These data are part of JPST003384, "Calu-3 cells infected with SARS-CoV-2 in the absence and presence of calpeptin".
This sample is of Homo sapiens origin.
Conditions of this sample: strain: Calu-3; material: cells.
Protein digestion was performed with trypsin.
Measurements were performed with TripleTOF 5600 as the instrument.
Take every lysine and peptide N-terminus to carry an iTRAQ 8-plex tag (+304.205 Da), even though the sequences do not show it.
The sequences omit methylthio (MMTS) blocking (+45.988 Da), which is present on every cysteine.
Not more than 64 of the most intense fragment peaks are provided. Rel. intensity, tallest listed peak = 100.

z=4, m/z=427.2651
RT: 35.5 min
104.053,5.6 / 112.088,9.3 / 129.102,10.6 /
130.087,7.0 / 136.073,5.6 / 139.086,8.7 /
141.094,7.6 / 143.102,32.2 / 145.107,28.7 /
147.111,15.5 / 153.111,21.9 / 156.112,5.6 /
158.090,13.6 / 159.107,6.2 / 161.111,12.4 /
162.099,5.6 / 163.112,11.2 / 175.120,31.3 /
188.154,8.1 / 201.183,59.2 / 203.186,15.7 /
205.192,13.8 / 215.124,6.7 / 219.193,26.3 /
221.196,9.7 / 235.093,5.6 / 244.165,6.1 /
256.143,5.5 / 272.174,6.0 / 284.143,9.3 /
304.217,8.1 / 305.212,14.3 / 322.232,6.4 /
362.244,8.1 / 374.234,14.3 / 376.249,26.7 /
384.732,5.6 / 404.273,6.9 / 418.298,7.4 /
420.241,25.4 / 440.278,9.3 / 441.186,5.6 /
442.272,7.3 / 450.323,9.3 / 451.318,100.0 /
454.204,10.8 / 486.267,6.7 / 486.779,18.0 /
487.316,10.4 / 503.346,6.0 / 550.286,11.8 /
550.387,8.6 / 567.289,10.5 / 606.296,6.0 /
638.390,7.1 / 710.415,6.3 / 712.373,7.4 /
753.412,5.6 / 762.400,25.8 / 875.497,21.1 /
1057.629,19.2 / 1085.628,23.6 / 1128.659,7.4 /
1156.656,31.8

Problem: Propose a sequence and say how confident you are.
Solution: DGERLPLAVK
Assignment confidence: 0.99

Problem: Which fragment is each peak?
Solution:
- 112.088: R-NH3 immonium
- 305.212: tag ion
- 420.241: b1
- 451.318: y1
- 486.779: b6^2
- 550.387: y2
- 606.296: b3
- 762.400: b4
- 875.497: b5
- 1057.629: a7
- 1085.628: b7
- 1156.656: b8

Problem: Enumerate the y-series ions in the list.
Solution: y1 and y2.

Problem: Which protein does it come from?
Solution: Coatomer subunit beta' (COPB2, P35606), residues 337 to 346.

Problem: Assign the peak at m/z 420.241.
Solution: mz=420.241; ion=b1; description=the first residue (D), charge 1+

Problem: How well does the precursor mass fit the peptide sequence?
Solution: The m/z calculates to 427.2660, so the error is -2.0 ppm.